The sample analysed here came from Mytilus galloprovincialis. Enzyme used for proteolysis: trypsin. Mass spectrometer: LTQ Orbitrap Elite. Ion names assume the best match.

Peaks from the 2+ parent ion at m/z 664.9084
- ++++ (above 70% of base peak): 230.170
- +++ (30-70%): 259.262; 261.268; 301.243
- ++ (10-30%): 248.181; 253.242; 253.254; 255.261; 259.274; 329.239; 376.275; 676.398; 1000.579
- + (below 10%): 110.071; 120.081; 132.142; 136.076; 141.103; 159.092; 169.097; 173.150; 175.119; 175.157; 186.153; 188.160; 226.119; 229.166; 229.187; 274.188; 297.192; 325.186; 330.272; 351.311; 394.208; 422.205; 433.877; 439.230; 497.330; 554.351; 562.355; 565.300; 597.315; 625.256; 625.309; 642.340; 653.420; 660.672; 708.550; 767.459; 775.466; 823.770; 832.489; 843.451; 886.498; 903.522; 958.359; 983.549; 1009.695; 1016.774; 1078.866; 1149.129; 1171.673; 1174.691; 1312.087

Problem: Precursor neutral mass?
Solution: A neutral mass of 1327.802 Da follows from (m/z − 1.00728) × 2.

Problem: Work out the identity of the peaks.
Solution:
- 376.28: y1 +K[TMT6plex]
- 562.36: y2 +W
- 676.40: y3 +N
- 775.47: y4 +V
- 832.49: y5 +G
- 903.52: y6 +A
- 1000.58: y7 +P
- 329.24: b1 +[TMT6plex]-V
- 497.33: b3 +PA
- 554.35: b4 +G
- 653.42: b5 +V
- 767.46: b6 +N
- 886.50: y6-NH3
- 983.55: y7-NH3
- 301.24: a1
- 226.12: int PAG
- 325.19: int PAGV
- 439.23: int PAGVN
- 625.31: int PAGVNW
- 159.09: W immonium
- 230.17: tag ion

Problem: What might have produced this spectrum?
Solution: {"[TMT6plex]-VPAGVNWK[TMT6plex]": 0.99}

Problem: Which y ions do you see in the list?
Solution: y1, y2, y3, y4, y5, y6 and y7.

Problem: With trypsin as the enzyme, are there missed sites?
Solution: No.